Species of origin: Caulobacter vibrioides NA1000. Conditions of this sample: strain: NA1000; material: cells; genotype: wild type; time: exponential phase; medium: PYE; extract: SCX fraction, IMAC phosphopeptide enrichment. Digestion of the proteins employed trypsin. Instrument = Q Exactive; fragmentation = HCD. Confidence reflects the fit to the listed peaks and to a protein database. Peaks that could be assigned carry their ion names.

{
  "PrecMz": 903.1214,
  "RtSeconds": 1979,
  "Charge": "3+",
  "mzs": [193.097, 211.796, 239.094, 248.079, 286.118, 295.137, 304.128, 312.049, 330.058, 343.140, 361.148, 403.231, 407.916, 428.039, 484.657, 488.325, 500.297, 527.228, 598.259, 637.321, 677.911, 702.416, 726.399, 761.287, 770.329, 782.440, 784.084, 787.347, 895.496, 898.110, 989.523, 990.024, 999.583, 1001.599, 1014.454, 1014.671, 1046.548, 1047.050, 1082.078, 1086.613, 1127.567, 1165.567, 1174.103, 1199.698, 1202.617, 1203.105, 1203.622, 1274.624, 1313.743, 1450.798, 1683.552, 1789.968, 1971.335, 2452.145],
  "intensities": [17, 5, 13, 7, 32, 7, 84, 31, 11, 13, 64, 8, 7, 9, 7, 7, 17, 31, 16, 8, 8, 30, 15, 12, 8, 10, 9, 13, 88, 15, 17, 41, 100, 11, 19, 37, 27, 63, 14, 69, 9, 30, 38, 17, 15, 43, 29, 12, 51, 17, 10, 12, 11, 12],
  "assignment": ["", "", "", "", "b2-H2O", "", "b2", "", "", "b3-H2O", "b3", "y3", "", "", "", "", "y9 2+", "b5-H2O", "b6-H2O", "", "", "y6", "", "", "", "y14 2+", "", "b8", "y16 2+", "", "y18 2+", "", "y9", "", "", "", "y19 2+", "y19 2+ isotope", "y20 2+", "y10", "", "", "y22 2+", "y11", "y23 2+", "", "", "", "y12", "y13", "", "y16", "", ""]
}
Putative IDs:
  [Formyl]-FQGPSANGMPELHNLSPSISVLLDR [0.70]
  other [0.30]
Neutral mass: 2706.342 Da